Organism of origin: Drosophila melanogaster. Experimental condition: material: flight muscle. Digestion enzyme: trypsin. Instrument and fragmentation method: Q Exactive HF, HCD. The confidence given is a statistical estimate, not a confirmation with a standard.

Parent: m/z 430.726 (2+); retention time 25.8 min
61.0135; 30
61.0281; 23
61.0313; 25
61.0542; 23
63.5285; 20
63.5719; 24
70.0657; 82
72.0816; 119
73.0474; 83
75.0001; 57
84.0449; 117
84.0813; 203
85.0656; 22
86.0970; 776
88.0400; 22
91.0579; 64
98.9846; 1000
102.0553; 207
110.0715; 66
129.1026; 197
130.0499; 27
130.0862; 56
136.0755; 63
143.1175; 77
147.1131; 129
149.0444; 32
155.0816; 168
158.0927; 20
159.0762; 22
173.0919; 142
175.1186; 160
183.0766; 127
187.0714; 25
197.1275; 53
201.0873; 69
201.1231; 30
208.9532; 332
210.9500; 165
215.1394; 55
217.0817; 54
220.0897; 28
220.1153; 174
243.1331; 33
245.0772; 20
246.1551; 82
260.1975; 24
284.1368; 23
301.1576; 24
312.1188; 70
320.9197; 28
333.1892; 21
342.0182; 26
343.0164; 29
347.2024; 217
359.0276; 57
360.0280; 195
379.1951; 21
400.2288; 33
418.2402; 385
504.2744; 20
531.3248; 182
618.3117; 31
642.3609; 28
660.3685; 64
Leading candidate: EAELATAR
Probability: 0.99
Modified residues: none | Molecular formula: C35H61N11O14 | Backbone bonds with an ion: 6 of 7 | Organism: Drosophila melanogaster | Measured neutral mass: 859.437 Da | Residues the ladder does not order: E1-A2
Annotation: [(84.0449, "imm. E-H2O"), (86.0970, "imm. L/I"), (102.0553, "a1"), (158.0927, "y1-NH3"), (173.0919, "a2"), (175.1186, "y1"), (183.0766, "b2-H2O"), (201.0873, "b2"), (246.1551, "y2"), (312.1188, "b3-H2O"), (347.2024, "y3"), (400.2288, "y4-H2O"), (418.2402, "y4"), (531.3248, "y5"), (642.3609, "y6-H2O"), (660.3685, "y6")]